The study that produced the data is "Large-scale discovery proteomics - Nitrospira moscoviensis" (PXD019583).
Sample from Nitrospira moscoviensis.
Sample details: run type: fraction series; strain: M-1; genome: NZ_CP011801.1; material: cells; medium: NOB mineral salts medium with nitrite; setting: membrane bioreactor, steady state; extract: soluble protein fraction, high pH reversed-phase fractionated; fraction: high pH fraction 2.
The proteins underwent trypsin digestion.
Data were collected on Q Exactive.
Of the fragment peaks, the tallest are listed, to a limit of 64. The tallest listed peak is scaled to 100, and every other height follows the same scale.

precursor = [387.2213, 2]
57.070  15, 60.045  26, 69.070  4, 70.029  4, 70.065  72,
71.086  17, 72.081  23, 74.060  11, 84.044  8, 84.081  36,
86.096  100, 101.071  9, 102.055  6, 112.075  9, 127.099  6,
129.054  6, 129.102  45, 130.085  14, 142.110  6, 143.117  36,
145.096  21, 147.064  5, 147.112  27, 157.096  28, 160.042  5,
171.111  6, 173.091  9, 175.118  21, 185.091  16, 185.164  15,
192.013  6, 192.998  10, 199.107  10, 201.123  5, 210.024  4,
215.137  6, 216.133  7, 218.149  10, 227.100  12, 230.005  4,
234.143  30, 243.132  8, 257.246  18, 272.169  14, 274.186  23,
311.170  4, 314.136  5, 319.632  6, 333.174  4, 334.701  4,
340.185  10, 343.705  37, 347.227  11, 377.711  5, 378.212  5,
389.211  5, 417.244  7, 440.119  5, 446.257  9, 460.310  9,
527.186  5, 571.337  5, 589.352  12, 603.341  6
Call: SPELISK
Est. probability: 99%
Elemental formula: C34H60N8O12
Monoisotopic mass: 772.4331 Da
Share of listed intensity explained: 60%
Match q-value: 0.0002
Taxon: Nitrospira moscoviensis
Neutral mass: 772.428 Da
Order not shown by the fragments: none
Ions assigned: 86.096: immonium L/I, 70.065: immonium P, 129.102: y1-18, 343.705: y6(2+), 84.081: immonium K-17, 234.143: y2, 157.096: a2, 147.112: y1, 60.045: a1, 185.091: b2, 130.085: y1-17, 227.100: internal-PE, 589.352: y5, 347.227: y3, 340.185: internal-PEL, 199.107: internal-PE-28, 460.310: y4, 84.044: immonium E-18, 243.132: internal-EL, 216.133: y2-18, 102.055: immonium E, 215.137: internal-EL-28, 314.136: b3, 378.212: parent-18(2+), 571.337: y5-18, 201.123: internal-IS, 334.701: y6-18(2+)